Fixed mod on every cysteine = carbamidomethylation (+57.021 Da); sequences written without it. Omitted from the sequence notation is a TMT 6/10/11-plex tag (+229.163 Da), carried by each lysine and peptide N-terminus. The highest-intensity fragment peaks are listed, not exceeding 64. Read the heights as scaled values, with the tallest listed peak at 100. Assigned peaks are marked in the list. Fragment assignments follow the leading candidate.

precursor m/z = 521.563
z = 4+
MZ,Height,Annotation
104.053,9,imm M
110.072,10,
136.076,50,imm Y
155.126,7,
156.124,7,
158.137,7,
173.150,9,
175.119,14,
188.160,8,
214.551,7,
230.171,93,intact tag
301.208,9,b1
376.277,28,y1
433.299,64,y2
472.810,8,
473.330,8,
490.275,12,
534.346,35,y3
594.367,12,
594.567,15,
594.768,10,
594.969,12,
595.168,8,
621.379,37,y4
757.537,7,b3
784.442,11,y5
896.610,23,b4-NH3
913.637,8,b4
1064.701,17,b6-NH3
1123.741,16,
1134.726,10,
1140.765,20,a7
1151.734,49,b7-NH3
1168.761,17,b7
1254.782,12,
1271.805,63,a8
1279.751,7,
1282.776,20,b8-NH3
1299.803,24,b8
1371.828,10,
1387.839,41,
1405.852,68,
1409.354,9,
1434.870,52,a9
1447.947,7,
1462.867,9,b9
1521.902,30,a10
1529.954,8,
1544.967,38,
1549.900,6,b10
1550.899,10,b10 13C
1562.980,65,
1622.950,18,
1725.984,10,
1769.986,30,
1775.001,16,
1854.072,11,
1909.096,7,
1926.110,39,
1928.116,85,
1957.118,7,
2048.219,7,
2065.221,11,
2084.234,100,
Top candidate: AVKRPASMYSTGK (prob. 0.99)
Modified residues: only the fixed ones; Molecular formula: C84[13C]12H162N21[15N]3O24S; Share of listed intensity explained: 47%; Cleavages seen: 9 of 12; From protein: Tripartite motif-containing protein 2 (TRIM2, Q9C040); Protein positions: 450-462; Measured neutral mass: 2082.223 Da

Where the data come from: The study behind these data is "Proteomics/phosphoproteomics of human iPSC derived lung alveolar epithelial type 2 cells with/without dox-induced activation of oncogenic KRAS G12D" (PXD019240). Sample organism: Homo sapiens. Sample details: strain: iPSC line with NKX2-1 GFP and SFTPC tdTomato reporters; material: iPSC-derived alveolar epithelial type 2 cells; genotype: doxycycline-inducible KRAS G12D in AAVS1; extract: whole proteome; tmt mix: doxycycline vs vehicle. The peptides come from proteins digested with trypsin. Instrument | Q Exactive HF-X. Peaks come from MaxQuant's processed lists, in which most multiply charged fragments are given as 1+.